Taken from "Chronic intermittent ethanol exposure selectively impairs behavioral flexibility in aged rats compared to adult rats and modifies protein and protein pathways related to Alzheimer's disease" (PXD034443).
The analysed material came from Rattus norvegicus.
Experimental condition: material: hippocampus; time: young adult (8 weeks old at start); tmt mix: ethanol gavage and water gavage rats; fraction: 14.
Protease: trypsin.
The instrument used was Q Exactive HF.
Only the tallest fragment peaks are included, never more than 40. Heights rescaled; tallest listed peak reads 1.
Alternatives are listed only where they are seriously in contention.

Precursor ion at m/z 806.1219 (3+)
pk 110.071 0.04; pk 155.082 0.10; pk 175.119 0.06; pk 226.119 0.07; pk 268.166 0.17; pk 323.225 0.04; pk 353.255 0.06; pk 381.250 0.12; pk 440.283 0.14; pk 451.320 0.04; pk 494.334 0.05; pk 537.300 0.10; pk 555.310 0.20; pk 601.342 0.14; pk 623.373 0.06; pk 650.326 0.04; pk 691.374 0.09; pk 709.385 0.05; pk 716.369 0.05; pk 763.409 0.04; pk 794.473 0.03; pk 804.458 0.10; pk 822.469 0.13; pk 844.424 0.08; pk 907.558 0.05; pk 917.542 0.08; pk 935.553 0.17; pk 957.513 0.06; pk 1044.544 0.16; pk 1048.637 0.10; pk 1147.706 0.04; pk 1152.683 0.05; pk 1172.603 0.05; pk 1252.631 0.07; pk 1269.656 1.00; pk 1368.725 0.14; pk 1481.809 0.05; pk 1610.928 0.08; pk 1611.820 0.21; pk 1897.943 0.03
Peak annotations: y(1) +R 175.119; y(5) 601.342; y(6) +D 716.369; y(7) +Q 844.424; y(8) +I 957.513; y(9) +S 1044.544; y(10) +Q 1172.603; y(11) +P 1269.656; y(12) +V 1368.725; y(13) +I 1481.809; b(2) +[+304.2071]-SY 555.310; b(4) +PG 709.385; b(5) +L 822.469; b(6) +L 935.553; b(7) +I 1048.637; b(8) +V 1147.706; y(11)-NH3 1252.631; b(2)-H2O 537.300; b(4)-H2O 691.374; b(5)-H2O 804.458; b(6)-H2O 917.542; a(5) 794.473; a(6) 907.558; int. PG 155.082; int. PQ 226.119; int. PGL 268.166; int. PGLL 381.250; int. PGLLI 494.334
Top candidate: [+304.2071]-SYPGLLIVPQSIQDNALQR
Est. probability: 99%
PTMs: a TMTpro tag on the N-terminus; Chemical formula: C102[13C]7H179N27[15N]2O32; Monoisotopic mass: 2415.3446 Da; Share of listed intensity explained: 81%; Bonds covered: 13 of 18; Order not fixed by the main ion series: S1-Y2, P3-G4, N15-Q18